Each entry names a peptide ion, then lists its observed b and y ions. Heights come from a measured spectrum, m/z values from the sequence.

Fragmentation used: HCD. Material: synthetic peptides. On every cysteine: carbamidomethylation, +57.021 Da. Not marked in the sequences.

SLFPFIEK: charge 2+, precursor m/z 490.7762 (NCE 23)
147.113 ... 10 = y1+
201.123 ... 470 = b2+
276.155 ... 10 = y2+
317.184 ... 40 = y5++
348.192 ... 110 = b3+
389.239 ... 10 = y3+
390.718 ... 350 = y6++
536.308 ... 30 = y4+
633.361 ... 789 = y5+
780.429 ... 999 = y6+

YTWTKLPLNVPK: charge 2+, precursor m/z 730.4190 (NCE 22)
147.113 ... 20 = y1+
244.166 ... 999 = y2+
265.118 ... 100 = b2+
343.234 ... 90 = y3+
451.198 ... 50 = b3+
454.800 ... 10 = y8++
457.277 ... 40 = y4+
505.324 ... 30 = y9++
552.245 ... 160 = b4+
559.306 ... 30 = b9++
570.361 ... 20 = y5+
598.364 ... 769 = y10++
608.840 ... 60 = b10++
648.887 ... 180 = y11++
657.366 ... 20 = b11++
667.414 ... 559 = y6+
680.340 ... 160 = b5+
780.498 ... 440 = y7+
793.424 ... 360 = b6+
890.477 ... 20 = b7+
908.593 ... 180 = y8+
1003.561 ... 20 = b8+
1009.640 ... 160 = y9+
1117.604 ... 40 = b9+
1195.720 ... 70 = y10+
1216.672 ... 400 = b10+

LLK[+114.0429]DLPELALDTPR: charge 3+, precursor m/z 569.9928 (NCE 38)
175.119 ... 140 = y1+
227.175 ... 80 = b2+
272.172 ... 170 = y2+
373.219 ... 749 = y3+
397.742 ... 50 = b6++
462.263 ... 30 = b7++
469.313 ... 110 = b3+
488.246 ... 779 = y4+
506.277 ... 20 = y9++
584.340 ... 150 = b4+
601.330 ... 829 = y5+
672.367 ... 999 = y6+
767.430 ... 20 = b13++
785.452 ... 370 = y7+
794.477 ... 20 = b6+
914.494 ... 140 = y8+
923.520 ... 390 = b7+
1011.547 ... 110 = y9+
1036.604 ... 30 = b8+
1107.641 ... 20 = b9+
1124.631 ... 20 = y10+
1239.658 ... 10 = y11+

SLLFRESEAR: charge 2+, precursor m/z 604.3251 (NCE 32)
175.119 ... 250 = y1+
201.123 ... 240 = b2+
246.156 ... 999 = y2+
314.207 ... 90 = b3+
374.191 ... 20 = y6++
447.725 ... 40 = y7++
462.231 ... 110 = y4+
504.267 ... 40 = y8++
560.809 ... 20 = y9++
591.273 ... 130 = y5+
617.377 ... 40 = b5+
746.420 ... 60 = b6+
833.452 ... 40 = b7+
962.494 ... 669 = b8+
1033.531 ... 130 = b9+

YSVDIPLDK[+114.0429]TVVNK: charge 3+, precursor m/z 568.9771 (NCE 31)
147.113 ... 60 = y1+
251.103 ... 200 = b2+
261.156 ... 160 = y2+
360.224 ... 100 = y3+
401.743 ... 20 = y6++
459.293 ... 50 = y4+
465.198 ... 120 = b4+
564.325 ... 999 = y9++
578.282 ... 50 = b5+
620.867 ... 130 = y10++
678.380 ... 30 = y11++
727.914 ... 60 = y12++
771.430 ... 70 = y13++
802.478 ... 60 = y6+
917.505 ... 130 = y7+
1030.589 ... 90 = y8+
1127.642 ... 460 = y9+